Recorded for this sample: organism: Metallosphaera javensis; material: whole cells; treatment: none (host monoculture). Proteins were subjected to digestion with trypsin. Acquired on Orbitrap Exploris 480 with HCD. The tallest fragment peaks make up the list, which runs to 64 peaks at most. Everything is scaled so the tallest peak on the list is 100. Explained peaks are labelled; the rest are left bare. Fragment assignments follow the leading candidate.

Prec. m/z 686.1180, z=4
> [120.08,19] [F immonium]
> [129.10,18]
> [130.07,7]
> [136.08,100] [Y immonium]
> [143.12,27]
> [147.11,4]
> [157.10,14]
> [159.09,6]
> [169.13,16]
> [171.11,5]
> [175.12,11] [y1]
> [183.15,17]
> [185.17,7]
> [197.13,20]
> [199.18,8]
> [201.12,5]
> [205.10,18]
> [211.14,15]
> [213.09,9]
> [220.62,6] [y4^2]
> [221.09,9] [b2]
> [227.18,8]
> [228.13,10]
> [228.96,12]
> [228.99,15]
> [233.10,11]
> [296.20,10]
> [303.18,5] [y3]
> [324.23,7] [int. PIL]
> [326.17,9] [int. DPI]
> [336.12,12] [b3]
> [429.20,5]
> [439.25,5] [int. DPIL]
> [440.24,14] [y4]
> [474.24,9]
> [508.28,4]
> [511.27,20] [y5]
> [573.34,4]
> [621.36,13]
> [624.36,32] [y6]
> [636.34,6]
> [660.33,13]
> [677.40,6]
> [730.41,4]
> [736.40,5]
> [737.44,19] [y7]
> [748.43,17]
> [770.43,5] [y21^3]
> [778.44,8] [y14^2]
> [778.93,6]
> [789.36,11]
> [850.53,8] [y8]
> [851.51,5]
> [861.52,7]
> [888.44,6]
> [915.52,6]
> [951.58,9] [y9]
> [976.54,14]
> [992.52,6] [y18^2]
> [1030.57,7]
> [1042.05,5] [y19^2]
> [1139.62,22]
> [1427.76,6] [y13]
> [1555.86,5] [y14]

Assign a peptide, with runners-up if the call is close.
YGDPILVDDVVKDFDVTLILAHAGR
Estimated confidence: near certain

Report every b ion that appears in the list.
b2 and b3.

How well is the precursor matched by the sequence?
A theoretical m/z of 686.1182 puts the error at -0.3 ppm.

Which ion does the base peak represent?
You are looking at Y immonium at m/z 136.08, which corresponds to the immonium ion of tyrosine.